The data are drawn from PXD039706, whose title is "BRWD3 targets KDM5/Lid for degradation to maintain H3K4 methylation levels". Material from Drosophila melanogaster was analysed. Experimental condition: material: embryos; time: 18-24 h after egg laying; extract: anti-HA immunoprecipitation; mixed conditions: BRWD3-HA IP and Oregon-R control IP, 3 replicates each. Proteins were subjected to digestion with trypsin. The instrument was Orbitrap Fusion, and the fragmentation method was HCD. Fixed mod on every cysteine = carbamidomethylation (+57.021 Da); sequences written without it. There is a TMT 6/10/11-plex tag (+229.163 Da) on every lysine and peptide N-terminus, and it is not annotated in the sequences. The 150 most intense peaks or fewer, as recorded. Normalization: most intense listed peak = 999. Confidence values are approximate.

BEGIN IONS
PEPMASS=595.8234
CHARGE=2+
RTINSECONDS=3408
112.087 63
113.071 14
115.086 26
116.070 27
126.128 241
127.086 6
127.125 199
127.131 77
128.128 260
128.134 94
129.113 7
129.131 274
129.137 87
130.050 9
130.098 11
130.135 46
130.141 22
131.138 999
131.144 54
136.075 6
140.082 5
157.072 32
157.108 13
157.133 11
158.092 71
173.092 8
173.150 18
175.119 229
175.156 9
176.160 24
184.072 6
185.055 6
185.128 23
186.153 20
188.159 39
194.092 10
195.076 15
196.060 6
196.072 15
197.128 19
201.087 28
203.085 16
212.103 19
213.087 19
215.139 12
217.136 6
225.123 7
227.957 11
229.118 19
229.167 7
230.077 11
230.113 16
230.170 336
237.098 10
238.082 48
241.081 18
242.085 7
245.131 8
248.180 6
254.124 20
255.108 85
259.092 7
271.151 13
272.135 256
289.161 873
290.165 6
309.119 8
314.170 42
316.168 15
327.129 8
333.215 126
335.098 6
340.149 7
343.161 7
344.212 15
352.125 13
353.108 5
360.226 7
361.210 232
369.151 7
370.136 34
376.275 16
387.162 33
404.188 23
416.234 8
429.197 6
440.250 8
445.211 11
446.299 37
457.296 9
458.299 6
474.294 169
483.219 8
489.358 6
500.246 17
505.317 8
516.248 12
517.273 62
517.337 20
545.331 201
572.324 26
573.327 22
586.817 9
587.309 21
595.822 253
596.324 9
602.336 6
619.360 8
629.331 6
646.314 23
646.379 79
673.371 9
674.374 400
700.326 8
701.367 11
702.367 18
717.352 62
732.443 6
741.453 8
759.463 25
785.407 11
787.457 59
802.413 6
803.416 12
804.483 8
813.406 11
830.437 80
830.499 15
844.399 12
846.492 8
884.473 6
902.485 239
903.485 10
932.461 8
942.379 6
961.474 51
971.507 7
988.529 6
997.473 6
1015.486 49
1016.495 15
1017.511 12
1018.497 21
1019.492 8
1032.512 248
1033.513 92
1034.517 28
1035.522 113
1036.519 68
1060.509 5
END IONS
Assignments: 175.119 y1 +R, 289.161 y2 +N, 404.188 y3 +D, 517.273 y4 +I, 646.314 y5 +E, 717.352 y6 +A, 830.437 y7 +L, 361.210 b1 +M, 474.294 b2 +L, 545.331 b3 +A, 674.374 b4 +E, 787.457 b5 +I, 902.485 b6 +D, 157.108 y1-H2O, 158.092 y1-NH3, 271.151 y2-H2O, 272.135 y2-NH3, 387.162 y3-NH3, 500.246 y4-NH3, 700.326 y6-NH3, 813.406 y7-NH3, 884.473 b6-H2O, 333.215 a1, 446.299 a2, 517.337 a3, 646.379 a4, 759.463 a5, 586.817 parent-H2O++, 587.309 parent-NH3++, 595.822 parent++, 157.133 LA-CO internal, 173.092 AE-CO internal, 185.128 LA internal, 201.087 AE internal, 229.118 ID internal, 230.077 DN internal, 314.170 LAE internal, 343.161 IDN internal, 429.197 AEID internal, 112.087 immonium R-NH3, 129.113 immonium R, 230.170 tag ion, 126.128 reporter ion, 127.125 reporter ion, 127.131 reporter ion, 128.128 reporter ion, 128.134 reporter ion, 129.131 reporter ion, 129.137 reporter ion, 130.135 reporter ion, 130.141 reporter ion, 131.138 reporter ion, 131.144 reporter ion, 290.165 y2 M+1, 596.324 parent++ M+1, 903.485 b6 M+1
Interpretation: MLAEIDNR
Match probability: 99%
Formula: C47[13C]4H88N13[15N]O16S
Theoretical neutral mass: 1189.6328 Da
Mass error: -0.5 ppm
Matched intensity: 79%
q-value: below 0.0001
Neutral mass: 1189.632 Da